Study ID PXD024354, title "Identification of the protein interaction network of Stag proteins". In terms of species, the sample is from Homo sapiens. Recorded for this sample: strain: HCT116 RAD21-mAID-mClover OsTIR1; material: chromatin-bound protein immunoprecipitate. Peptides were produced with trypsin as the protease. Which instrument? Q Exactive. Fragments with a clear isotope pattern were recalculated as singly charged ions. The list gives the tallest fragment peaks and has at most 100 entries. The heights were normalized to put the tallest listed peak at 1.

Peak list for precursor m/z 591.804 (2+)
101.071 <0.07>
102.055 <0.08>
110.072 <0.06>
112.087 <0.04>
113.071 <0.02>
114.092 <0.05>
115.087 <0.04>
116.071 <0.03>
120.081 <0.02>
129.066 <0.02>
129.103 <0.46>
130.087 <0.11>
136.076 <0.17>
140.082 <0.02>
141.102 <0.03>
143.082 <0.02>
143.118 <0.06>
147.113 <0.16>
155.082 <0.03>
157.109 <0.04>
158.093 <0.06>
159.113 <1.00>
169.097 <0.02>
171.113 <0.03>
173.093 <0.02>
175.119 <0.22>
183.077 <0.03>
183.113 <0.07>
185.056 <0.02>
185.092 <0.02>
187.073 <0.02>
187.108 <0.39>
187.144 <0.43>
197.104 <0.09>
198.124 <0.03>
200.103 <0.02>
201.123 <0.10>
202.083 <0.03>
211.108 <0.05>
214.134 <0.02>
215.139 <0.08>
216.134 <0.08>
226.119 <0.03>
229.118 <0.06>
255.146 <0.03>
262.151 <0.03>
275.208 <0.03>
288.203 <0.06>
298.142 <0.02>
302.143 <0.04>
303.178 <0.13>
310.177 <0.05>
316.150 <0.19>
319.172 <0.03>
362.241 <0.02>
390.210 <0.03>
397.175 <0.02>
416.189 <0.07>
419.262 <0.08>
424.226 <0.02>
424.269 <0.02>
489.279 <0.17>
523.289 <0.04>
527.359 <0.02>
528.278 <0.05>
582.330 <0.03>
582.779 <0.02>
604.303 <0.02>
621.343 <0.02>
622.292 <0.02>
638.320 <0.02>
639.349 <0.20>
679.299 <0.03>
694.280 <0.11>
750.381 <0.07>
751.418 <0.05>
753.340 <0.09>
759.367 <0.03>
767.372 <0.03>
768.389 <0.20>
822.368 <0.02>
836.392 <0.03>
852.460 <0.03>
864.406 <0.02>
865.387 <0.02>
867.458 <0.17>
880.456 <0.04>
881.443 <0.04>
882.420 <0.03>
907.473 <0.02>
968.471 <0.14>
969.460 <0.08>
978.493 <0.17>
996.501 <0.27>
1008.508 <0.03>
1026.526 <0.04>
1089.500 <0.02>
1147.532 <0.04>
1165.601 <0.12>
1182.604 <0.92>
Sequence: SVEVEGYGSKK
Confidence: 0.99
Not ruled out: none
Monoisotopic mass: 1181.5928 Da | Explained intensity: 54% | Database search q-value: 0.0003 | From protein: ATP-dependent RNA helicase DHX30 (DHX30, Q7L2E3) | Position in protein: 96-106 | Species: Homo sapiens | Observed mass: 1181.593 Da
Explained peaks: 147.113 y1, 275.208 y2, 362.241 y3, 419.262 y4, 582.330 y5, 639.349 y6, 768.389 y7, 867.458 y8, 996.501 y9, 187.108 b2, 316.150 b3, 129.103 y1-H2O, 130.087 y1-NH3, 621.343 y6-H2O, 750.381 y7-H2O, 978.493 y9-H2O, 169.097 b2-H2O, 298.142 b3-H2O, 159.113 a2, 1182.604 prec, 102.055 immonium E, 136.076 immonium Y